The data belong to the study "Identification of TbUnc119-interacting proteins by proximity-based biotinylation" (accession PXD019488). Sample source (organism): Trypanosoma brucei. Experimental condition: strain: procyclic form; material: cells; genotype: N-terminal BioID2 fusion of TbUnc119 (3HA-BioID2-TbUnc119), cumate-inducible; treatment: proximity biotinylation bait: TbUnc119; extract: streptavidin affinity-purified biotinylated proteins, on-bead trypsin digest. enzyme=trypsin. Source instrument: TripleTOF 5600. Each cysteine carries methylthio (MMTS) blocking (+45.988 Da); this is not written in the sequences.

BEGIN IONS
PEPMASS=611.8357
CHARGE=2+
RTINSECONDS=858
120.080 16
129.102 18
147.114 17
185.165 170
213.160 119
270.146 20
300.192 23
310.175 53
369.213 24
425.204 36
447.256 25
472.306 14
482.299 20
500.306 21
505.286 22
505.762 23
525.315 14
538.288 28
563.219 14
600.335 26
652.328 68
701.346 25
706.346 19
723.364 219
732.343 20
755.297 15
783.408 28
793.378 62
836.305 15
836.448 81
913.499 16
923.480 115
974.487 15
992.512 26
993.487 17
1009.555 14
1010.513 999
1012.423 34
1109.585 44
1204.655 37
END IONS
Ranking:
1. LVSSLANLDYK (confidence 99%)
Mods: none | Chemical formula: C55H91N13O18 | Theoretical neutral mass: 1221.6605 Da | Mass error: -3.0 ppm | Cleavages seen: 10 of 10 | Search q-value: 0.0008 | Protein match: Prefoldin subunit 3 (Tb07.8P12.860, Q57TZ7) | Residues: 56-66 | Organism: Trypanosoma brucei | Observed mass: 1221.657 Da | Order not fixed by the main ion series: none
Marked peaks:
m/z 129.102: y(1)-H2O
m/z 147.114: y(1)
m/z 185.165: a(2)
m/z 213.160: b(2)
m/z 300.192: b(3)
m/z 310.175: y(2)
m/z 369.213: b(4)-H2O
m/z 425.204: y(3)
m/z 482.299: b(5)-H2O
m/z 500.306: b(5)
m/z 505.762: y(9)^2
m/z 538.288: y(4)
m/z 652.328: y(5)
m/z 706.346: y(6)-NH3
m/z 723.364: y(6)
m/z 836.448: y(7)
m/z 913.499: b(9)
m/z 923.480: y(8)
m/z 992.512: y(9)-H2O
m/z 993.487: y(9)-NH3
m/z 1010.513: y(9)
m/z 1109.585: y(10)